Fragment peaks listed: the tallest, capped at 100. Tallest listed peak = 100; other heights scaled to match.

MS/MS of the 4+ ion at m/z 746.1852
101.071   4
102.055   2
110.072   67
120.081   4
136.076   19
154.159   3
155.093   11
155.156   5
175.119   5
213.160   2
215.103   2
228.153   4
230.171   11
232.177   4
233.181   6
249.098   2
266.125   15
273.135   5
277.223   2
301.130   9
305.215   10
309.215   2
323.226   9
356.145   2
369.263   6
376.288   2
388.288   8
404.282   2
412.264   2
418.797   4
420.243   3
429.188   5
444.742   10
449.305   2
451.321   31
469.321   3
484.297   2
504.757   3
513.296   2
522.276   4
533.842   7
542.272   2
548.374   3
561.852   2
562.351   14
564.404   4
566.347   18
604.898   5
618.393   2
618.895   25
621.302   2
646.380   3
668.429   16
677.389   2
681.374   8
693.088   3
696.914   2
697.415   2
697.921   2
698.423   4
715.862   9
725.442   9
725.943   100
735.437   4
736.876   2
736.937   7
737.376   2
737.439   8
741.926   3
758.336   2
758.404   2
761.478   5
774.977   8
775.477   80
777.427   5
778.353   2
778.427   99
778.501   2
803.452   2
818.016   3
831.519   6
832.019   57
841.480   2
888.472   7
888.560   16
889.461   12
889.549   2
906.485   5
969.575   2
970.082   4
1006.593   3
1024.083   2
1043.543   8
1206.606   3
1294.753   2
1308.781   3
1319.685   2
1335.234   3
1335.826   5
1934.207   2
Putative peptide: [TMTpro]-K[TMTpro]VTEGLVDVILYHQPDDK[TMTpro]
ID confidence: 0.99
Alternative assignments: none close
Modifications: a TMTpro tag on the N-terminus, a TMTpro tag on K1 and a TMTpro tag on K18
Theoretical neutral mass: 2980.7055 Da
Explained intensity: 74%
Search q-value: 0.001
From protein: Heterogeneous nuclear ribonucleoprotein R (HNRNPR, O43390)
Position in protein: 268-285
Species: Homo sapiens
Measured neutral mass: 2980.712 Da
Cleavage: one end was not made by the enzyme
Residues the ladder does not order: none
Annotation: y1 (451.32), y2 (566.35), y3 (681.37), y4 (778.43), y5 (906.49), y6 (1043.54), y6++ (522.28), y7 (1206.61), y8 (1319.69), b1++ (369.26), b2++ (418.80), b3++ (469.32), b4++ (533.84), b5++ (562.35), b6++ (618.90), b7++ (668.43), b8++ (725.94), b9++ (775.48), b10++ (832.02), b11++ (888.56), b14+++ (735.44), y5-H2O (888.47), y5-NH3 (889.46), y5-H2O++ (444.74), prec-NH3++++ (741.93), int(LV) (213.16), int(VD) (215.10), int(HQ) (266.13), int(YH-CO) (273.14), int(YH) (301.13), int(YHQ) (429.19), int(LYHQ) (542.27), imm(Q) (101.07), imm(E) (102.06), imm(H) (110.07), imm(Y) (136.08), whole tag (305.22)

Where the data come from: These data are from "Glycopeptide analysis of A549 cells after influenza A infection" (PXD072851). Cells lysed in strong lysis buffer, trypsin digestion, TMT labelling, glycopeptide enrichment with phenylboronic acid beads (glyco proteome), off-line pre-fractionation, nano-LC-MS/MS on Orbitrap (Q Exactive Plus / Exploris 480). Enzymatic digestion was performed using trypsin. Fragmentation was carried out by HCD.